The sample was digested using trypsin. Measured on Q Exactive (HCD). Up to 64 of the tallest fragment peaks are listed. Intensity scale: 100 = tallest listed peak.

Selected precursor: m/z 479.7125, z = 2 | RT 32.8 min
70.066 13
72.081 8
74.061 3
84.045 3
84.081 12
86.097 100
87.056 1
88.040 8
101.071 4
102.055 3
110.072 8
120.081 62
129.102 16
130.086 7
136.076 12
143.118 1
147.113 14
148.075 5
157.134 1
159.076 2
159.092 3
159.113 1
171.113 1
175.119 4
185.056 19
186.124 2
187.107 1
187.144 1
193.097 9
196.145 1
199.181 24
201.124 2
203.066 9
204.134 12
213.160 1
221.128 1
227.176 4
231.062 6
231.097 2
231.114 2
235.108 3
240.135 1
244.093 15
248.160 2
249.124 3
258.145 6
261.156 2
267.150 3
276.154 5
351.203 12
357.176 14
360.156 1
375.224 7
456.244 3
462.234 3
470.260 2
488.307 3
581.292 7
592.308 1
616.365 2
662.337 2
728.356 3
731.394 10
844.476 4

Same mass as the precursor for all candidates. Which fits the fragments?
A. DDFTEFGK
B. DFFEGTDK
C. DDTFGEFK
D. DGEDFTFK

Answer: A, DDFTEFGK. Matching b and y ions: 6 for A, 1 for B, 3 for C and 1 for D.

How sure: 0.99
Peak identities: imm. T 74.061, imm. E-18 84.045, imm. K-17 84.081, a1 88.040, imm. E 102.055, imm. F 120.081, y1-18 129.102, y1-17 130.086, y1 147.113, y2-18 186.124, y2-17 187.107, a2 203.066, y2 204.134, b2 231.062, y3 351.203, y4-18 462.234, y5 581.292, y6 728.356